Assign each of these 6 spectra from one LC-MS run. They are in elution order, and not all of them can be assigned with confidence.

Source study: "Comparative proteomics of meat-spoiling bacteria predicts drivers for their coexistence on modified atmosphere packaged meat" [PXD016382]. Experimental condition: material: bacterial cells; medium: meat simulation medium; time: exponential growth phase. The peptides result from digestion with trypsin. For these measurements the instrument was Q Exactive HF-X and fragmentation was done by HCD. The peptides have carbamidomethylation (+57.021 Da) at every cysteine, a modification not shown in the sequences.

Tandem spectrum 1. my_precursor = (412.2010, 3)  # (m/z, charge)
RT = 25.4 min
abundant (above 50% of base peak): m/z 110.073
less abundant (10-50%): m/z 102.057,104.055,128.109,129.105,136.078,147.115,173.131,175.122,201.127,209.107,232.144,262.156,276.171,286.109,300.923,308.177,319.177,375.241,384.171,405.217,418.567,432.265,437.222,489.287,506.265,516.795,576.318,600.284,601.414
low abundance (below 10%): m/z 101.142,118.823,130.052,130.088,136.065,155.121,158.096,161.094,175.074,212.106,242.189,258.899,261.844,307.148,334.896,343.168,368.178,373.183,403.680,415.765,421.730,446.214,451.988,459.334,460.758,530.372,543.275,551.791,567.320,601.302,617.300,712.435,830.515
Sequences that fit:
1. AHVEYETETR (prob. 0.99)
Molecular formula: C52H79N15O20
Theoretical neutral mass: 1233.5626 Da
Share of listed intensity explained: 37%
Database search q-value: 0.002
Source protein: Elongation factor Tu (tuf, A0A1D2KGU1)
Species: Brochothrix thermosphacta
Peak labels:
imm. H: 110.073
imm. Y: 136.078
y4: 506.265
imm. E: 102.057
b4: 437.222
y2: 276.171
y1: 175.122
b2: 209.107
y3: 405.217
b3: 308.177
b5: 600.284
y5-H2O: 617.300
y1-NH3: 158.096

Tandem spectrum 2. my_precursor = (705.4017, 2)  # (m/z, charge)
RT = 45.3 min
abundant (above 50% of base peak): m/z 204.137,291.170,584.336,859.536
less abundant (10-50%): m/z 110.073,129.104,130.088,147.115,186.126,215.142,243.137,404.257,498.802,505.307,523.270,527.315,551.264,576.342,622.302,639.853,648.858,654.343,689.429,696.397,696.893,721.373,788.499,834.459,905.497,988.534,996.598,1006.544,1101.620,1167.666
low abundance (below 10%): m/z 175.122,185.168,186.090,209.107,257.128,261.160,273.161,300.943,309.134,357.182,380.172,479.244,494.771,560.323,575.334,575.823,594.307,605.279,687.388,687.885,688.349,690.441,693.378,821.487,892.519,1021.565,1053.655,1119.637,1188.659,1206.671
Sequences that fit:
1. LENGHAVLATISGK (prob. 0.99)
Molecular formula: C61H104N18O20
Theoretical neutral mass: 1408.7674 Da
Share of listed intensity explained: 90%
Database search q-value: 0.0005
Source protein: Translation initiation factor IF-1 (infA, A0A1D2KUH5)
Species: Brochothrix thermosphacta
Peak labels:
y3: 291.170
y12^2+: 584.336
y9: 859.536
y2: 204.137
y8: 788.499
y7: 689.429
y1-H2O: 129.104
parent-NH3^2+: 696.893
b6: 622.302
y10^2+: 498.802
a5: 523.270
b5: 551.264
b7: 721.373
y1: 147.115
b2: 243.137
a2: 215.142
y6: 576.342
parent-H2O^2+: 696.397
b10-H2O: 988.534
y5: 505.307
y4: 404.257
b8: 834.459
y13^2+: 648.858
b10: 1006.544
b9: 905.497
y10: 996.598
imm. H: 110.073
y13-H2O^2+: 639.853
y1-NH3: 130.088
b11-H2O: 1101.620
y11^2+: 527.315
y12: 1167.666
y2-H2O: 186.126
a6: 594.307
NGH internal: 309.134
y12-NH3^2+: 575.823
NGHA internal: 380.172
b11^2+: 560.323
b12: 1206.671
b10-H2O^2+: 494.771
b11: 1119.637
y3-H2O: 273.161
y12-H2O^2+: 575.334
b3: 357.182
HA internal: 209.107
a7: 693.378
b6-NH3: 605.279
b12-H2O: 1188.659

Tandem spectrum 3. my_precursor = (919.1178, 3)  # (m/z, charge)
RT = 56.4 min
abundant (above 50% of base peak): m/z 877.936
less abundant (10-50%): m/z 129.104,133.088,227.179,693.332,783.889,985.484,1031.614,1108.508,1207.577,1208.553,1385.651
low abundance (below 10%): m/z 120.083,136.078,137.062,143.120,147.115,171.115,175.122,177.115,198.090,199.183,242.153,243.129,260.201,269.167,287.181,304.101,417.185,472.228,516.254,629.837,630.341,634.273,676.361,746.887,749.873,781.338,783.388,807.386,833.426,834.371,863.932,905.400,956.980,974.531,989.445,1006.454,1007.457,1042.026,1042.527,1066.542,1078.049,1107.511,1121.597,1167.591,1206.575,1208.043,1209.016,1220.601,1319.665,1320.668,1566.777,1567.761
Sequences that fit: none found

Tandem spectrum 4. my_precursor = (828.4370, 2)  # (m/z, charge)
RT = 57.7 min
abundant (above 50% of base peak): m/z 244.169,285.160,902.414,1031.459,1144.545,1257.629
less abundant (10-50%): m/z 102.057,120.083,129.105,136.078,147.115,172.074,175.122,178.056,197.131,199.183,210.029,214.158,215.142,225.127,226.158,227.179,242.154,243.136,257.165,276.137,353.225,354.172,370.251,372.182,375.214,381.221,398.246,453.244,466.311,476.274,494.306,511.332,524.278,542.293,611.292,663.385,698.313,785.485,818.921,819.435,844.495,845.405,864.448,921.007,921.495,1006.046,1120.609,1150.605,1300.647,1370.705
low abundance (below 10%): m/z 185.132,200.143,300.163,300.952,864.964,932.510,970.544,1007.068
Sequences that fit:
1. GNIILLEGFSGSYER with an M+1 precursor (prob. 0.99)
Molecular formula: C74H115N19O24
Theoretical neutral mass: 1653.8362 Da
Share of listed intensity explained: 53%
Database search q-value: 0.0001
Source protein: LD-carboxypeptidase (CNY62_07955, A0A1D2LEM5)
Species: Brochothrix thermosphacta
Peak labels:
b3: 285.160
y8: 902.414
y10: 1144.545
y9: 1031.459
y11: 1257.629
b4: 398.246
b2: 172.074
LE-CO internal: 215.142
imm. F: 120.083
y1: 175.122
b5: 511.332
a3: 257.165
II internal: 227.179
b5-NH3: 494.306
LE internal: 243.136
a4: 370.251
LE-H2O internal: 225.127
y5: 611.292
imm. Y: 136.078
II-CO internal: 199.183
y12: 1370.705
imm. E: 102.057
b4-NH3: 381.221
LEG internal: 300.163

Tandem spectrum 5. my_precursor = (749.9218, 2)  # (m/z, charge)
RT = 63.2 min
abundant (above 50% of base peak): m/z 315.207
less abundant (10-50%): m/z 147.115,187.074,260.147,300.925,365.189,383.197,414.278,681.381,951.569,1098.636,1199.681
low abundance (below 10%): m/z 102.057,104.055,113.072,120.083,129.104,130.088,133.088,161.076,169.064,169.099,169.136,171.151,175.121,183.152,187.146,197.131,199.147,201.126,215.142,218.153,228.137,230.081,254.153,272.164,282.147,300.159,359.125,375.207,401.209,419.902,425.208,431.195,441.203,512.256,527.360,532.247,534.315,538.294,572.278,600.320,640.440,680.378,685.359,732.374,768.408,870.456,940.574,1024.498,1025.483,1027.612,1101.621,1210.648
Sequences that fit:
1. EGLTFD(-h2o)DVLLVPAK (prob. 0.45)
2. EGLTFDD(-h2o)VLLVPAK (prob. 0.45)
Localization is not certain.
Source protein: Inosine-5'-monophosphate dehydrogenase (guaB, A0A1D2KFH5)
Species: Brochothrix thermosphacta
Peak labels for the leading candidate:
y3: 315.207
b2: 187.074
y1: 147.115
y11: 1199.681
y4: 414.278
y10: 1098.636
b4-H2O: 383.197
y9: 951.569
imm. F: 120.083
VP internal: 197.131
y1-H2O: 129.104
b3: 300.159
VP-CO internal: 169.136
LT internal: 215.142
b3-H2O: 282.147
a3: 272.164
y2: 218.153
D(-h2o)DVL internal: 425.208
b4: 401.209
y5: 527.360
LT-CO internal: 187.146
b2-H2O: 169.064
y2-NH3: 201.126
PA internal: 169.099
a1: 102.057
y1-NH3: 130.088

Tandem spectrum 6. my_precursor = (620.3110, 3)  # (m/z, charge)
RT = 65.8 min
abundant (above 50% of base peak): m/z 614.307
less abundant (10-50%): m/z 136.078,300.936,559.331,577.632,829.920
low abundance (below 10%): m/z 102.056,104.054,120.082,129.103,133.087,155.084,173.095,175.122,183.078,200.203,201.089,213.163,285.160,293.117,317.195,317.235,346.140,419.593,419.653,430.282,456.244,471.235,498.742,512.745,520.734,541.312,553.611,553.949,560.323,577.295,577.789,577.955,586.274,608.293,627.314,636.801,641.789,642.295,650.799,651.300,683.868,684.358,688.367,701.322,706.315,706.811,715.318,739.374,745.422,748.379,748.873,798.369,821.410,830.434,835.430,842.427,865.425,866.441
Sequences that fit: no confident match